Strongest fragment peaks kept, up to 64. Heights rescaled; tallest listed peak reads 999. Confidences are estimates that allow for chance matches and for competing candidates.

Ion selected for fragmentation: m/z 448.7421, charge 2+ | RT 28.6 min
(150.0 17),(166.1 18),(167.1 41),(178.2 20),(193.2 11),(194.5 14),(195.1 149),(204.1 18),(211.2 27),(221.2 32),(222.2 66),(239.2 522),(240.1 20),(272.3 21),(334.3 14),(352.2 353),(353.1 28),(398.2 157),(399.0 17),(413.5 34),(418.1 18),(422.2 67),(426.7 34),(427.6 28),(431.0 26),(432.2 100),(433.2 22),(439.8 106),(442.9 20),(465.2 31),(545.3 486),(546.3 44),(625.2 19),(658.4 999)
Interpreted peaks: 658.4 is y5 | 239.2 is b2 | 545.3 is y4 | 352.2 is b3 | 398.2 is y6++ | 439.8 is precursor-H2O++ | 432.2 is y3 | 546.3 is y4 isotope | 221.2 is b2-H2O | 465.2 is b4 | 353.1 is b3 isotope | 211.2 is a2 | 433.2 is y3 isotope | 272.3 is y2
Sequence: THIIC[Carbamidomethyl]PR
ID confidence: 99%
Alternative assignments: nothing close
Mods: carbamidomethylation on C5 | Monoisotopic mass: 895.4698 Da | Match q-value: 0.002 | Species: Paratrimastix pyriformis | Observed mass: 895.470 Da | Order taken from the database: P6-R7

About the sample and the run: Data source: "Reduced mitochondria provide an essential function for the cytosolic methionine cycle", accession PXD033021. The sample is from Paratrimastix pyriformis. Sample conditions: material: cells; tmt channels: differential centrifugation subcellular fractions (LOPIT). Digested with trypsin. The spectra come from Orbitrap Fusion, and fragmentation was by CID. Fragment tolerance: 0.5 m/z.